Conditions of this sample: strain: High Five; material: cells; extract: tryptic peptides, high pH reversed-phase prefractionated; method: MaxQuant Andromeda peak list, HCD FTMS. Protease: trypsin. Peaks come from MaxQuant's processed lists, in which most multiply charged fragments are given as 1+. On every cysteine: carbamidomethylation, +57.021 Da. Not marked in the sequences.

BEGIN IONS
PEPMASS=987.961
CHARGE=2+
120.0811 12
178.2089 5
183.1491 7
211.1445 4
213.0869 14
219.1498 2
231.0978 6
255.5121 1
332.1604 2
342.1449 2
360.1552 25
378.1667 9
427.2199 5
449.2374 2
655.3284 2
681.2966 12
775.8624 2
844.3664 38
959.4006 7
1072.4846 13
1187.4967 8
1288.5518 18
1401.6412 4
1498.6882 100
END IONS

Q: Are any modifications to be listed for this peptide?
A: Nope.

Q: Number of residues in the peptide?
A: It contains 16 residues.

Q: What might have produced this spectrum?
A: ETFVPLTDIDYPYMRD
Match probability: 99%
Alternative assignments: none

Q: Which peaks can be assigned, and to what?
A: 120.0811 (imm F); 183.1491 (int. PL-CO); 211.1445 (int. PL); 213.0869 (b2-H2O); 231.0978 (b2); 360.1552 (b3-H2O); 378.1667 (b3); 427.2199 (int. PLTD); 655.3284 (int. PLTDID); 681.2966 (y5); 844.3664 (y6); 959.4006 (y7); 1072.4846 (y8); 1187.4967 (y9); 1288.5518 (y10); 1401.6412 (y11); 1498.6882 (y12)

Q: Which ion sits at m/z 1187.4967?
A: Peak at m/z 1187.4967, assigned y9: the last 9 residues (DIDYPYMRD), charge 1+.

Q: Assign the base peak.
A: That's y12 at m/z 1498.6882, in other words the last 12 residues (PLTDIDYPYMRD), charge 1+.

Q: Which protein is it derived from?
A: Multifunctional fusion protein (LOC113493698, A0A7E5VGP8, Trichoplusia ni), residues 551 to 566.